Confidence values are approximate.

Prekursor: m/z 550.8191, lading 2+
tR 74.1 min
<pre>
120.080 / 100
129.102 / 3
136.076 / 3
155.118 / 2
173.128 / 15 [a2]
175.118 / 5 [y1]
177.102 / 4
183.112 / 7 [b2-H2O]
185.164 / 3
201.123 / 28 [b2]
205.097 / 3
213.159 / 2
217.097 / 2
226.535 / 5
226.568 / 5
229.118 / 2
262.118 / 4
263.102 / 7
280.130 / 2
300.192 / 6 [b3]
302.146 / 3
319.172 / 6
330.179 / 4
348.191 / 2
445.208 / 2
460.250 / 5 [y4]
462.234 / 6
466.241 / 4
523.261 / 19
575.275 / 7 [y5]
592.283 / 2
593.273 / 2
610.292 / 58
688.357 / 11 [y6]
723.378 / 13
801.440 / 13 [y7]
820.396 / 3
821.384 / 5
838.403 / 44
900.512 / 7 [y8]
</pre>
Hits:
* SLVLLDEVGR: 99%
Chemical formula: C48H85N13O16
Monoisotopic mass: 1099.6237 Da
Precursor error: -0.1 ppm
Intensity explained: 24%
Backbone bonds with an ion: 6 of 9
Source protein: DNA mismatch repair protein MutS (mutS, A0ABX5QUP0)
Protein's organism: Fervidobacterium changbaicum
Order not fixed by the main ion series: S1-L2, E7-G9

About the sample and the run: The biological material was derived from Fervidobacterium changbaicum. Experimental condition: strain: CBS-1; genome: CP026721. Protease: trypsin. The measurements were made on Orbitrap Exploris 480.